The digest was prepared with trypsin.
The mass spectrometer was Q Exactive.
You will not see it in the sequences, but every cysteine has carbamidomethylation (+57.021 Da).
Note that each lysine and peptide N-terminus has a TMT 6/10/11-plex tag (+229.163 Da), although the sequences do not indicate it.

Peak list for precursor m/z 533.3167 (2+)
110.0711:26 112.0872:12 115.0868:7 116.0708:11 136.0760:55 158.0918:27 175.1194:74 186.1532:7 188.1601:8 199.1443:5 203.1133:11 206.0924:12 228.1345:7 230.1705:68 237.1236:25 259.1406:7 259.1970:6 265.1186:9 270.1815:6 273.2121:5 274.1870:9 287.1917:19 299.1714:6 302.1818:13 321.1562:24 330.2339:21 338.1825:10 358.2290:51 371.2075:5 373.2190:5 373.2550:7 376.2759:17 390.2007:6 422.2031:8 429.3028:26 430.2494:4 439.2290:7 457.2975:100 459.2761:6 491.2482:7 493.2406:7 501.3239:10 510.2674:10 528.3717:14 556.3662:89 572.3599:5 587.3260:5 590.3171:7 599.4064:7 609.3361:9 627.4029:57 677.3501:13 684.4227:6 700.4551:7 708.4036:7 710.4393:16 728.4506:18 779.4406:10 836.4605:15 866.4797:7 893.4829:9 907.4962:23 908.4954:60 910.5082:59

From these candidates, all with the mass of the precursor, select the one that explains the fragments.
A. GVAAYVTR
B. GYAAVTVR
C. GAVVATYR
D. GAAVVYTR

C, that is, GAVVATYR. b and y ions matched to peaks: 5 for A, 4 for B, 13 for C and 7 for D.

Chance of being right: 0.99
Annotated peaks: immonium R-NH3 = 112.0872; immonium Y = 136.0760; y1-NH3 = 158.0918; y1 = 175.1194; internal VV = 199.1443; whole tag = 230.1705; internal TY-CO = 237.1236; a1 = 259.1970; internal TY = 265.1186; internal AVV = 270.1815; b1 = 287.1917; y2-NH3 = 321.1562; a2 = 330.2339; y2 = 338.1825; b2 = 358.2290; y3-NH3 = 422.2031; a3 = 429.3028; y3 = 439.2290; b3 = 457.2975; y4-NH3 = 493.2406; y4 = 510.2674; a4 = 528.3717; b4 = 556.3662; a5 = 599.4064; y5 = 609.3361; b5 = 627.4029; a6 = 700.4551; y6 = 708.4036; b6-H2O = 710.4393; b6 = 728.4506; y7 = 779.4406